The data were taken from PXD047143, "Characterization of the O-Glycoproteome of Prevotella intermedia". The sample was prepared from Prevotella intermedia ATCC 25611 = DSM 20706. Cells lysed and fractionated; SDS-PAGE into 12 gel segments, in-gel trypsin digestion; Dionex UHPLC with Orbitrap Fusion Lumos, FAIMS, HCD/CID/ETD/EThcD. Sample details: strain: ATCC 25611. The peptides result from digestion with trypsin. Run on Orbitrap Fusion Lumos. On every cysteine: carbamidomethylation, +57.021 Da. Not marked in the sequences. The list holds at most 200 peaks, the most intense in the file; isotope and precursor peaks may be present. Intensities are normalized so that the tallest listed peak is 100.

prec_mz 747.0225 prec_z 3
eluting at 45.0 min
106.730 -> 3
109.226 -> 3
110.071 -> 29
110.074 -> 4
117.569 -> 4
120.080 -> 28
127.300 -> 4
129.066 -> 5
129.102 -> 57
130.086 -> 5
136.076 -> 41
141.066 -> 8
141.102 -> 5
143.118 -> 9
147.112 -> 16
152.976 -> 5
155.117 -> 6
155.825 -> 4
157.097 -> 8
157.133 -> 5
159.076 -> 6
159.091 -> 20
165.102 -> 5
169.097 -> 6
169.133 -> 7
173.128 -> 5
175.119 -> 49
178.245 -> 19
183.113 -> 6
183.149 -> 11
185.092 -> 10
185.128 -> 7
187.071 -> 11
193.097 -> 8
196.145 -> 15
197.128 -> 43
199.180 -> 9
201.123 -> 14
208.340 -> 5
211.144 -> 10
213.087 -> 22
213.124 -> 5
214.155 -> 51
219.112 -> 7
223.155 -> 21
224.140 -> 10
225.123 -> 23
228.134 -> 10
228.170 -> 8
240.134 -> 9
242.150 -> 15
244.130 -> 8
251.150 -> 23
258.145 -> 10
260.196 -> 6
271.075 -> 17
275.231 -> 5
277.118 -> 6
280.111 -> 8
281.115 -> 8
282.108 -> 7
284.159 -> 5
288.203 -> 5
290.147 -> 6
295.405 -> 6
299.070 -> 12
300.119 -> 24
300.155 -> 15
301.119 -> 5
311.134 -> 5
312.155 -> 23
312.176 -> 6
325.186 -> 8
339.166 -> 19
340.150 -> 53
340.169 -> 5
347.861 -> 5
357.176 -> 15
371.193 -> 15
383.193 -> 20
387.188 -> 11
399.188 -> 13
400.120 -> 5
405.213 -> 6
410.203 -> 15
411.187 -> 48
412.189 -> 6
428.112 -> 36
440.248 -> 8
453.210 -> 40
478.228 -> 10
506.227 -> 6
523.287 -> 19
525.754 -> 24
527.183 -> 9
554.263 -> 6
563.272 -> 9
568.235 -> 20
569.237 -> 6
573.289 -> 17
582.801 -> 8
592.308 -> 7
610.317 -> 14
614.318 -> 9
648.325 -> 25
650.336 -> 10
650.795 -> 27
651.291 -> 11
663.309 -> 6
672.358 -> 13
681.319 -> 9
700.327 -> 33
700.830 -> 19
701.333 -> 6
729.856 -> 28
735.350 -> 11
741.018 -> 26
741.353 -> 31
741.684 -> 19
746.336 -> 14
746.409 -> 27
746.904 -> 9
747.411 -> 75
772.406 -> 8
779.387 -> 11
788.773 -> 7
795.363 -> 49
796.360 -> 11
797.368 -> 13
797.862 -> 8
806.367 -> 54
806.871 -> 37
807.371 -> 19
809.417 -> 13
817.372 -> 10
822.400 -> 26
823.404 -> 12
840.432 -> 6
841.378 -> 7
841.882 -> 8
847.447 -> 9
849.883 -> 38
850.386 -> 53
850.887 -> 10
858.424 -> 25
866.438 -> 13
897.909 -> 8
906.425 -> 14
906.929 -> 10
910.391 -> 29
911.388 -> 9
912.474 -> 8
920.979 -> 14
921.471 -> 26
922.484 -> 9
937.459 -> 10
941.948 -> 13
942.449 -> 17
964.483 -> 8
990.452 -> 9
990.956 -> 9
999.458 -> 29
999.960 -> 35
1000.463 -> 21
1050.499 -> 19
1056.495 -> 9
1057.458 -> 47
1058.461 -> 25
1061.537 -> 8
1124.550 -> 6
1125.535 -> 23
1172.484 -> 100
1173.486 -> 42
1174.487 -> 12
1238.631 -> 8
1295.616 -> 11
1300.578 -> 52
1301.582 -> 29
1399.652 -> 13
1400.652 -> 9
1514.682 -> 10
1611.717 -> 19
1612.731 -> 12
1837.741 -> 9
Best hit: QLDALSPDVKDFDNLDYDR
Posterior probability: 99%
Mods: none; Elemental formula: C97H147N25O36; Monoisotopic mass: 2238.0441 Da; Mass error: +0.7 ppm; Cleavages seen: 17 of 18; Order not shown by the fragments: Q1-L2
What each peak is: 120.08 -> immonium F, 136.08 -> immonium Y, 157.10 -> internal SP-CO, 157.13 -> internal AL-CO, 159.08 -> internal DA-CO, 173.13 -> internal LS-CO, 175.12 -> y1, 183.11 -> internal LS-H2O, 185.09 -> internal SP, 185.13 -> internal AL, 187.07 -> internal DA, 201.12 -> internal LS, 213.09 -> internal PD, 214.16 -> a2, 224.14 -> b2-H2O, 225.12 -> b2-NH3, 228.13 -> internal NL, 228.17 -> internal VK, 242.15 -> b2, 244.13 -> internal KD, 282.11 -> internal SPD-H2O, 290.15 -> y2, 300.12 -> internal SPD, 300.16 -> internal LDA, 301.12 -> internal SPD isotope, 312.16 -> internal PDV, 339.17 -> b3-H2O, 340.15 -> b3-NH3, 340.17 -> b3-H2O isotope, 357.18 -> b3, 387.19 -> internal DALS, 399.19 -> internal SPDV, 410.20 -> b4-H2O, 411.19 -> b4-NH3, 412.19 -> b4-NH3 isotope, 440.25 -> internal PDVK, 453.21 -> y3, 506.23 -> internal KDFD, 523.29 -> b5-H2O, 568.24 -> y4, 569.24 -> y4 isotope, 582.80 -> b11-H2O++, 610.32 -> b6-H2O, 650.80 -> y10++, 651.29 -> y10++ isotope, 663.31 -> y5-H2O, 681.32 -> y5, 700.33 -> y11++, 700.83 -> y11++ isotope, 701.33 -> y11++ 2nd isotope, 741.02 -> precursor-H2O+++, 741.35 -> precursor-H2O+++ isotope, 741.68 -> precursor-H2O+++ 2nd isotope, 795.36 -> y6, 796.36 -> y6 isotope, 797.37 -> y13-H2O++, 797.86 -> y13-H2O++ isotope, 806.37 -> y13++, 806.87 -> y13++ isotope, 807.37 -> y13++ 2nd isotope, 822.40 -> b8-H2O, 823.40 -> b8-H2O isotope, 841.38 -> y14-NH3++, 841.88 -> y14-NH3++ isotope, 849.88 -> y14++, 850.39 -> y14++ isotope, 850.89 -> y14++ 2nd isotope, 897.91 -> y15-NH3++, 906.43 -> y15++, 906.93 -> y15++ isotope, 910.39 -> y7, 911.39 -> y7 isotope, 921.47 -> b9-H2O, 941.95 -> y16++, 942.45 -> y16++ isotope, 990.45 -> y17-H2O++, 990.96 -> y17-H2O++ isotope, 999.46 -> y17++, 999.96 -> y17++ isotope, 1000.46 -> y17++ 2nd isotope, 1057.46 -> y8, 1058.46 -> y8 isotope, 1172.48 -> y9, 1173.49 -> y9 isotope, 1174.49 -> y9 2nd isotope, 1300.58 -> y10, 1301.58 -> y10 isotope, 1399.65 -> y11, 1400.65 -> y11 isotope, 1514.68 -> y12, 1611.72 -> y13, 1612.73 -> y13 isotope
Probably mixed in: CFEVSAVYGLGWGHVFNHR (3+), giving 312.18 -> y2, 573.29 -> y4, 672.36 -> y5, 809.42 -> y6, 866.44 -> y7